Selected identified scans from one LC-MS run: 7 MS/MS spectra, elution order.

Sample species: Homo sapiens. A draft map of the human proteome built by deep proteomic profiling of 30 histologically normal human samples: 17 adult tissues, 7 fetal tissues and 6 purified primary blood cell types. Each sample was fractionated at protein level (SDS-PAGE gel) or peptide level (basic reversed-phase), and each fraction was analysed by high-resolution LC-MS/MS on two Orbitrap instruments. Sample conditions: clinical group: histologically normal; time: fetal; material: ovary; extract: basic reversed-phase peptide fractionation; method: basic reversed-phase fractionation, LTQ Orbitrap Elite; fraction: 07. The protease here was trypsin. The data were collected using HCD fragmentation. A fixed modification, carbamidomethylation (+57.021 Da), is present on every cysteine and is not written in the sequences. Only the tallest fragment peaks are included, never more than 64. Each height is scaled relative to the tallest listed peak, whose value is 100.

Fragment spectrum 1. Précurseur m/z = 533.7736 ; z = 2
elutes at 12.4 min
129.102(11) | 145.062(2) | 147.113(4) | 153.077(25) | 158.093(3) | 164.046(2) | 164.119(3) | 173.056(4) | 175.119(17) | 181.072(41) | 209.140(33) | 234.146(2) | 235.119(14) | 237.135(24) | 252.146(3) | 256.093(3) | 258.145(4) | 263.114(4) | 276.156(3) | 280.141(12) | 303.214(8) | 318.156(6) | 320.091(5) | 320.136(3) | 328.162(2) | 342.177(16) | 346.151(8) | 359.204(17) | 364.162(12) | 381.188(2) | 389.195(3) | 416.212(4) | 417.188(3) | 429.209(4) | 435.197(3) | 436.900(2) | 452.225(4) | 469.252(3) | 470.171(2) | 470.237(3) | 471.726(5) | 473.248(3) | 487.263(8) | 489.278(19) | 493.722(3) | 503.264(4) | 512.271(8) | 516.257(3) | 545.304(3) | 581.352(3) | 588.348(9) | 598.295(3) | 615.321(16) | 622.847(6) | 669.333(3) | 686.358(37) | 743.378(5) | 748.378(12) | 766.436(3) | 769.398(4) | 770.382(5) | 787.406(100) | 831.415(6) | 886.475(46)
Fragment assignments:
- y1, 175.119
- y3, 359.204
- y4, 487.263
- y5, 615.321
- y6, 686.358
- y7, 787.406
- y8, 886.475
- b1, 181.072
- b2, 280.141
- b3, 381.188
- b4, 452.225
- y1-NH3, 158.093
- y3-NH3, 342.177
- y4-H2O, 469.252
- y4-NH3, 470.237
- y5-NH3, 598.295
- y6-NH3, 669.333
- y7-H2O, 769.398
- y7-NH3, 770.382
- a1, 153.077
- a2, 252.146
- int. AQQ, 328.162
- int. TAQQ, 429.209
Potential peptides:
#1 [Carbamyl]-HVTAQQPSR 0.99
Calculated monoisotopic mass: 1065.5316 Da
Precursor mass error: +1.0 ppm

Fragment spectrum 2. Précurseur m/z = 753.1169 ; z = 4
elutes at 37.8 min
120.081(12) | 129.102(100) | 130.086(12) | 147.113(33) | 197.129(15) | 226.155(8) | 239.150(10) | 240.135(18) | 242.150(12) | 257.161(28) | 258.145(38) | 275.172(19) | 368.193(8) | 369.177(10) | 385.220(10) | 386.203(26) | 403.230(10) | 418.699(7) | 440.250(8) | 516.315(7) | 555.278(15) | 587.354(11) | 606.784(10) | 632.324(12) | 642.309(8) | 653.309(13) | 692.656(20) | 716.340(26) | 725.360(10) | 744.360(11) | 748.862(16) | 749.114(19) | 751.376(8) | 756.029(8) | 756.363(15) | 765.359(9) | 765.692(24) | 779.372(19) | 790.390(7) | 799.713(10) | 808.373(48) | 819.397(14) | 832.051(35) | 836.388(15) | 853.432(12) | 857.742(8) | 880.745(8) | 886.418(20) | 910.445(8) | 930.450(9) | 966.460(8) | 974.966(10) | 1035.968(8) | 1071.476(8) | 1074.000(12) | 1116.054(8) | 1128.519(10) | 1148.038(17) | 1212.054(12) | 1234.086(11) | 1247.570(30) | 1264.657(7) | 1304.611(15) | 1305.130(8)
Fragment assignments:
- y1, 147.113
- y2, 275.172
- y3, 403.230
- y4, 516.315
- y5, 587.354
- y16(2+), 910.445
- y17(2+), 974.966
- y19(3+), 725.360
- y20(2+), 1116.054
- y20(3+), 744.360
- y24(3+), 886.418
- b4, 440.250
- b5, 555.278
- b6, 642.309
- b7, 779.372
- b8, 836.388
- b8(2+), 418.699
- b12(2+), 653.309
- b17(2+), 930.450
- b19(3+), 692.656
- b20(2+), 1074.000
- b20(3+), 716.340
- b21(3+), 765.359
- b22(2+), 1212.054
- b22(3+), 808.373
- b23(2+), 1247.570
- b23(3+), 832.051
- y1-H2O, 129.102
- y1-NH3, 130.086
- y2-H2O, 257.161
- y2-NH3, 258.145
- y3-H2O, 385.220
- y3-NH3, 386.203
- a2, 197.129
- a7, 751.376
- precursor-NH3(4+), 748.862
- int. PK, 226.155
- int. LQ, 242.150
- imm. F, 120.081
- precursor-NH3(4+) iso1, 749.114
Potential peptides:
#1 [Gln->pyro-Glu]-QLKSDSHGPKEDGGFRHSEAFEALQQK 0.99
Calculated monoisotopic mass: 3008.4377 Da
Precursor mass error: +0.3 ppm

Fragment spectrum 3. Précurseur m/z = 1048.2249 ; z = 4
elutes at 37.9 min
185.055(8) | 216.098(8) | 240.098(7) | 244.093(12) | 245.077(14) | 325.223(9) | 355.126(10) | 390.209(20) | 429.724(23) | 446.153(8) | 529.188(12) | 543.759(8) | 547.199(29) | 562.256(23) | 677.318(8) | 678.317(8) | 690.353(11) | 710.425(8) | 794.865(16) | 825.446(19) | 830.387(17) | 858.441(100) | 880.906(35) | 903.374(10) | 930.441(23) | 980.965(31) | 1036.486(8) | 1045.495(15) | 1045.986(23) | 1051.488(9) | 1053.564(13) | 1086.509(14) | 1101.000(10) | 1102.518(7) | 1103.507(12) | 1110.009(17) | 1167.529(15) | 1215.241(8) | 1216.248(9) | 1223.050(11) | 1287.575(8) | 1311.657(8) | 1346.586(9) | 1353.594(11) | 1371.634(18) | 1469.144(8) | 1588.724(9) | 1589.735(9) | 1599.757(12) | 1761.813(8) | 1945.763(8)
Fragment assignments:
- y3, 390.209
- y5, 562.256
- y6, 690.353
- y8, 858.441
- y8(2+), 429.724
- y10, 1102.518
- y12, 1346.586
- y15, 1588.724
- y15(2+), 794.865
- y16(2+), 830.387
- y17(2+), 880.906
- y18(2+), 930.441
- y19(2+), 980.965
- y20(2+), 1045.495
- y21(2+), 1110.009
- y22(2+), 1167.529
- y25(2+), 1353.594
- y35(3+), 1215.241
- b4, 446.153
- b5, 547.199
- b11, 1086.509
- b11(2+), 543.759
- b14, 1371.634
- b16, 1599.757
- y20-H2O(2+), 1036.486
- y21-H2O(2+), 1101.000
- y23-NH3(2+), 1223.050
- y24-NH3(2+), 1287.575
- b2-H2O, 185.055
- b5-H2O, 529.188
- b14-H2O(2+), 677.318
- int. NT, 216.098
- int. EN, 244.093
- int. DE, 245.077
- int. PVK, 325.223
- y15 iso1, 1589.735
Potential peptides:
#1 DSENTPVKGGTVADLDEQDEETVTAGGKEDEDPAKGDQSR 0.99
Calculated monoisotopic mass: 4188.8691 Da
Precursor mass error: +0.3 ppm

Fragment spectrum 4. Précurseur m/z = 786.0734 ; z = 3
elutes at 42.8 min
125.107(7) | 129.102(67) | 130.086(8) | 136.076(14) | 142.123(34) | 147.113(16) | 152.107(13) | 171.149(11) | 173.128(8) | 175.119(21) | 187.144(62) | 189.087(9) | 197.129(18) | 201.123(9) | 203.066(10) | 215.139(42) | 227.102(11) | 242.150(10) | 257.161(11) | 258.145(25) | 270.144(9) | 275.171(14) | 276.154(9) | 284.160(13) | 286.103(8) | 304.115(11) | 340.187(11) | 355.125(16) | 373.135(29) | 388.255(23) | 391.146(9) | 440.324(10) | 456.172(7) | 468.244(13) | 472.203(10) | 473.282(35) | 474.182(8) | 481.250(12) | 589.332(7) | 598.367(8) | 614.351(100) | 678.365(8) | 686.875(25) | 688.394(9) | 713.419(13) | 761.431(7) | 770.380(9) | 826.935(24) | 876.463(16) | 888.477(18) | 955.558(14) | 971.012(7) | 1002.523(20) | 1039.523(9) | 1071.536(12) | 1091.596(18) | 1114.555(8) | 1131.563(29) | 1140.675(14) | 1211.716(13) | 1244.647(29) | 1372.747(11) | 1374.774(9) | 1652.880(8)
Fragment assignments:
- y1, 147.113
- y2, 275.171
- y3, 388.255
- y5, 614.351
- y6, 713.419
- y8, 955.558
- y10, 1140.675
- y11, 1211.716
- y12, 1374.774
- y14(2+), 826.935
- y15(2+), 876.463
- y19(2+), 1071.536
- b2, 215.139
- y1-H2O, 129.102
- y1-NH3, 130.086
- y2-H2O, 257.161
- y2-NH3, 258.145
- b2-H2O, 197.129
- b3-H2O, 284.160
- a2, 187.144
- int. TV-CO, 173.128
- int. TS, 189.087
- int. TV, 201.123
- int. SD, 203.066
- int. PE, 227.102
- int. LQ, 242.150
- int. TSD-H2O, 286.103
- int. TSD, 304.115
- int. PEL, 340.187
- int. TSDS, 391.146
- int. PELQ, 468.244
- imm. Y, 136.076
Potential peptides:
#1 LTSDSTVYDYAGKNKVPELQK 0.99
Calculated monoisotopic mass: 2355.1958 Da
Precursor mass error: +1.1 ppm

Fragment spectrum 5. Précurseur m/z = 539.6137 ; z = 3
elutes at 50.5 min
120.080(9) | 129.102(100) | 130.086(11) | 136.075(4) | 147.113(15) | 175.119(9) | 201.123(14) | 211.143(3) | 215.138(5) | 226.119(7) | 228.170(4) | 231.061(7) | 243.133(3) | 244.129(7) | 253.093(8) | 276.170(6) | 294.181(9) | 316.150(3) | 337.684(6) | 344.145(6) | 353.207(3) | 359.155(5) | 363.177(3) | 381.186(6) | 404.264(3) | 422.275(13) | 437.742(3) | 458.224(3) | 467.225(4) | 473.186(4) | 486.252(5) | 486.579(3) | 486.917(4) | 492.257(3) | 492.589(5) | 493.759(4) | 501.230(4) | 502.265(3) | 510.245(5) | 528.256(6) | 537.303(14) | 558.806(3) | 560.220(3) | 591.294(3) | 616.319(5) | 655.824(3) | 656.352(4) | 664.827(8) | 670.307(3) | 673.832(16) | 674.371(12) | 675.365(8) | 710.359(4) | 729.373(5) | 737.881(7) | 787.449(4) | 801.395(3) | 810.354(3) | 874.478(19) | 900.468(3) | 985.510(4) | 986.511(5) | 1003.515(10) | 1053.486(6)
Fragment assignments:
- y1, 147.113
- y2, 294.181
- y3, 422.275
- y4, 537.303
- y5(2+), 337.684
- y6, 787.449
- y7, 874.478
- y7(2+), 437.742
- y8, 1003.515
- y8(2+), 502.265
- y9(2+), 558.806
- y10(2+), 616.319
- y11(2+), 673.832
- y12(2+), 737.881
- y12(3+), 492.257
- b4, 501.230
- y1-H2O, 129.102
- y1-NH3, 130.086
- y2-H2O, 276.170
- y3-H2O, 404.264
- y5-H2O, 656.352
- y8-H2O, 985.510
- y11-H2O(2+), 664.827
- y12-NH3(2+), 729.373
- b6-H2O(2+), 363.177
- int. SL, 201.123
- int. IE-CO, 215.138
- int. DD, 231.061
- int. IE, 243.133
- int. KD, 244.129
- int. HD, 253.093
- int. DDI, 344.145
- int. KDD, 359.155
- int. HDK, 381.186
- int. ESLH, 467.225
- int. DDIE, 473.186
- int. HDKF, 528.256
- imm. F, 120.080
- y12(3+) iso1, 492.589
- y8-H2O iso1, 986.511
Potential peptides:
#1 [Carbamyl]-VKDDIESLHDKFK 0.99
Calculated monoisotopic mass: 1615.8206 Da
Precursor mass error: -0.8 ppm

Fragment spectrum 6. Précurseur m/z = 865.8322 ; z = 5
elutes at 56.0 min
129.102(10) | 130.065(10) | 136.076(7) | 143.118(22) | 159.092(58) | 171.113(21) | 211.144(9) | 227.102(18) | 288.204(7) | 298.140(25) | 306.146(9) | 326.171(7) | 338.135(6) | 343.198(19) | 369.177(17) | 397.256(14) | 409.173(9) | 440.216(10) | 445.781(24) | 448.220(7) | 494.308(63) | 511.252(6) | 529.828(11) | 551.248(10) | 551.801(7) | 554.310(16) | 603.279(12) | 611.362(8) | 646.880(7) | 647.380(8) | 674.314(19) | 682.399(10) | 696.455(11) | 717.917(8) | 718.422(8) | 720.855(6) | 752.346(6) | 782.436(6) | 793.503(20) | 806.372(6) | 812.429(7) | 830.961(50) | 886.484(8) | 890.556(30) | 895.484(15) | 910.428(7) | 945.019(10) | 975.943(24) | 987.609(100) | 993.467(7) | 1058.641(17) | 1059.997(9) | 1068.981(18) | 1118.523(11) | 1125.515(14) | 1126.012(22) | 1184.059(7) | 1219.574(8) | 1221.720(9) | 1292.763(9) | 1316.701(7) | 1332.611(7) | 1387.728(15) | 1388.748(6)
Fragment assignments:
- y6, 696.455
- y7, 793.503
- y7(2+), 397.256
- y8, 890.556
- y8(2+), 445.781
- y9, 987.609
- y9(2+), 494.308
- y10, 1058.641
- y10(2+), 529.828
- y11, 1221.720
- y11(2+), 611.362
- y12(2+), 646.880
- y13(2+), 682.399
- y14(2+), 717.917
- y15(2+), 782.436
- y16(2+), 830.961
- y16(3+), 554.310
- y17(2+), 895.484
- y18(2+), 945.019
- b2, 171.113
- b7, 752.346
- b18(2+), 1059.997
- b19(2+), 1125.515
- b22(2+), 1332.611
- y17-H2O(2+), 886.484
- b17-H2O(2+), 993.467
- a2, 143.118
- int. EP, 227.102
- int. PEA, 298.140
- int. AAY, 306.146
- int. VEP, 326.171
- int. PEAA, 369.177
- int. PEAAA, 440.216
- int. PEAAAY, 603.279
- imm. Y, 136.076
- imm. W, 159.092
- y12(2+) iso1, 647.380
- y14(2+) iso1, 718.422
- b19(2+) iso1, 1126.012
Potential peptides:
#1 GLEPPEEEKNPYKEVYTDMWVEPEAAAYAPPPPAKKPR isolated at M+1 0.90
Calculated monoisotopic mass: 4323.1198 Da

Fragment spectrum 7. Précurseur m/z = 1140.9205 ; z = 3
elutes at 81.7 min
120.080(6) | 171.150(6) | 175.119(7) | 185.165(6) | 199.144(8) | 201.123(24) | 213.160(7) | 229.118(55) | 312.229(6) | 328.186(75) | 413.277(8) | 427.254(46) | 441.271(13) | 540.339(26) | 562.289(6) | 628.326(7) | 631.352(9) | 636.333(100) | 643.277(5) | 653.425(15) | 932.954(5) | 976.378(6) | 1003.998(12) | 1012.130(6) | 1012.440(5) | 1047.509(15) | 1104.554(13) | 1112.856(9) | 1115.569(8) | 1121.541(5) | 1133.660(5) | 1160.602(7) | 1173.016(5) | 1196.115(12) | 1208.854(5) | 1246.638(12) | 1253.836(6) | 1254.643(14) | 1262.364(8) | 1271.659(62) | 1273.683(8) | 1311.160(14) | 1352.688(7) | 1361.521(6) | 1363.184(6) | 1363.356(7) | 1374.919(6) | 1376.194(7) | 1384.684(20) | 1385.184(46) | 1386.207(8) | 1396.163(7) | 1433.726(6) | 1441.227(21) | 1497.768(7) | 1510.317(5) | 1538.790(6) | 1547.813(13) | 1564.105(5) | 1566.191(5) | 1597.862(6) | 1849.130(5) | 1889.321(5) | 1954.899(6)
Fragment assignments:
- y1, 175.119
- y10, 1271.659
- y10(2+), 636.333
- y17(2+), 1003.998
- y18(2+), 1047.509
- y21(2+), 1196.115
- y22(2+), 1246.638
- y23(2+), 1311.160
- y24(2+), 1384.684
- y25(2+), 1441.227
- y26(2+), 1497.768
- b2, 229.118
- b3, 328.186
- b4, 427.254
- b5, 540.339
- b6, 653.425
- y10-NH3, 1254.643
- y27-NH3(2+), 1538.790
- a2, 201.123
- int. VV-CO, 171.150
- int. LV-CO, 185.165
- int. VV, 199.144
- int. LV, 213.160
- int. LVV, 312.229
- imm. F, 120.080
- y24(2+) iso1, 1385.184
Potential peptides:
#1 DLVVLLFETALLSSGFSLEDPQTHSNRIYR 0.90
Calculated monoisotopic mass: 3419.7725 Da
Precursor mass error: -9.6 ppm